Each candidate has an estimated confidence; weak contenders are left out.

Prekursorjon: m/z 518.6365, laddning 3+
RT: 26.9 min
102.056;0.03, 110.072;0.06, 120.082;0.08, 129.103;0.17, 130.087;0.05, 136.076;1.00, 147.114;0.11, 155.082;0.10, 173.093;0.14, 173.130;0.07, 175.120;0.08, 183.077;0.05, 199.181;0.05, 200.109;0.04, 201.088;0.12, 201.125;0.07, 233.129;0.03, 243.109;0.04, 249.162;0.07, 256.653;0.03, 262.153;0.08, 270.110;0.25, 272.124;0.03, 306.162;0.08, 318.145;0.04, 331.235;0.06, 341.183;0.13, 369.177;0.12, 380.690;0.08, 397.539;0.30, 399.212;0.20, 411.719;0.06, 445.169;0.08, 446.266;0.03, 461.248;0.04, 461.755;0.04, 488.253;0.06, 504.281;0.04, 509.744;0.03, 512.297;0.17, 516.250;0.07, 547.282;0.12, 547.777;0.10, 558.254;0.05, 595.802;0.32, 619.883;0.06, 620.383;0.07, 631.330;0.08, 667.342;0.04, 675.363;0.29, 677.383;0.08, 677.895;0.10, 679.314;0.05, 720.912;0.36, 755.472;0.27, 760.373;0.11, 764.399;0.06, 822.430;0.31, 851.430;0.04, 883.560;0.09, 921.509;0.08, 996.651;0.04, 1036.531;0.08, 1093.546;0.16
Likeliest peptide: LSDNQIKPVIDALK
ID confidence: confident
Modified residues: none; Elemental formula: C69H120N18O22; Share of listed intensity explained: 20%; Backbone bonds with an ion: 9 of 13; Precursor neutral mass: 1552.888 Da; Residues the ladder does not order: N4-Q5, P8-I10, A12-L13
Explained peaks:
y1: 147.11
y3: 331.24
y4: 446.27
y7: 755.47
y8: 883.56
y9: 996.65
y11++: 619.88
y13++: 720.91
b2: 201.13
b5: 558.25
y1-H2O: 129.10
y1-NH3: 130.09
a2: 173.13
y11++ 13C: 620.38

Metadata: Recorded for this sample: material: cells; genotype: wild type; treatment: electron donor: ethanol; dose: 20 mM; medium: sulfate basal medium with cobalt and vitamin B12; time: mid-exponential phase. For digestion, trypsin was used. Spectra from Orbitrap Exploris 480, fragmentation method HCD.